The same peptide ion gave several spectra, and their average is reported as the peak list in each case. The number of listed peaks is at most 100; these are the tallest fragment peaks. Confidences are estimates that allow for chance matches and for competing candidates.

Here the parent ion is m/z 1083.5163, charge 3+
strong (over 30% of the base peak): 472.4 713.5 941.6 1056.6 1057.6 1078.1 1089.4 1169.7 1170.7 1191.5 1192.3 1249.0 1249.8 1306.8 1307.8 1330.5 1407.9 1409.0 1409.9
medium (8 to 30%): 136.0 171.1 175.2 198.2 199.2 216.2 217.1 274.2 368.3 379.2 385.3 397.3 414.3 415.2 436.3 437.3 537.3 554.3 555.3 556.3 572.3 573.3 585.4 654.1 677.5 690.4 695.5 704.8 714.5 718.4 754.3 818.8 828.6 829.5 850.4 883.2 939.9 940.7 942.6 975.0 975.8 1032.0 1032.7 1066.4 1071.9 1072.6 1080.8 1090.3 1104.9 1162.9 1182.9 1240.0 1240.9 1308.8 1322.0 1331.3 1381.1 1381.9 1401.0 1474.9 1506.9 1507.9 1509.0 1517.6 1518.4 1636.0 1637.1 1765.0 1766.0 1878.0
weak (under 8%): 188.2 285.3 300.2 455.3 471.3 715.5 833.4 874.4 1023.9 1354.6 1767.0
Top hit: QSSEGTYDGFNNAIEEVTHLDIDQISPLR
Estimated confidence: 0.99
Other possibilities: nothing close
Modifications: none; Calculated mass: 3247.5269 Da; Intensity explained: 64%; Cleavages seen: 23 of 28; Stretches of unproven order: Q1-S2, S3-E4, Q24-I25, P27-L28
Fragment assignments: 1191.5 = y21^2 | 1249.0 = y22^2 | 713.5 = y6 | 1056.6 = y9 | 1169.7 = y10 | 1409.0 = y25^2 | 1330.5 = y23^2 | 1407.9 = y12 | 1089.4 = y19^2 | 1306.8 = y11 | 472.4 = y4 | 1170.7 = y10 M+1 | 1057.6 = y9 M+1 | 941.6 = y8 | 1307.8 = y11 M+1 | 883.2 = y15^2 | 654.1 = y11^2 | 939.9 = y16^2 or y25^3 | 828.6 = y7 | 714.5 = y6 M+1 | 199.2 = b2-NH3 | 942.6 = y8 M+1 | 1765.0 = y15 | 1162.9 = y20^2 | 216.2 = b2 | 573.3 = b6-NH3 | 1766.0 = y15 M+1 | 385.3 = y3 | 1381.1 = y24^2 | 850.4 = b8-H2O | 1517.6 = y27^2 | 1506.9 = y13 | 1507.9 = y13 M+1 | 414.3 = b4-H2O | 1636.0 = y14 | 175.2 = y1 | 1637.1 = y14 M+1 | 585.4 = y5 or y10^2 | 818.8 = y14^2 | 829.5 = y7 M+1 | 975.0 = y17^2 | 198.2 = b2-H2O | 1072.6 = b10 | 572.3 = b6-H2O | 368.3 = y3-NH3 | 695.5 = y6-H2O | 754.3 = y13^2 | 1878.0 = y16 | 455.3 = y4-NH3 | 1354.6 = b13-NH3 | 188.2 = a2 | 285.3 = b3-H2O | 1023.9 = y18-NH3^2

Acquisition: Origin (species): Zea mays. The peptide ions were fragmented by HCD. Fragment tolerance: 0.5 m/z.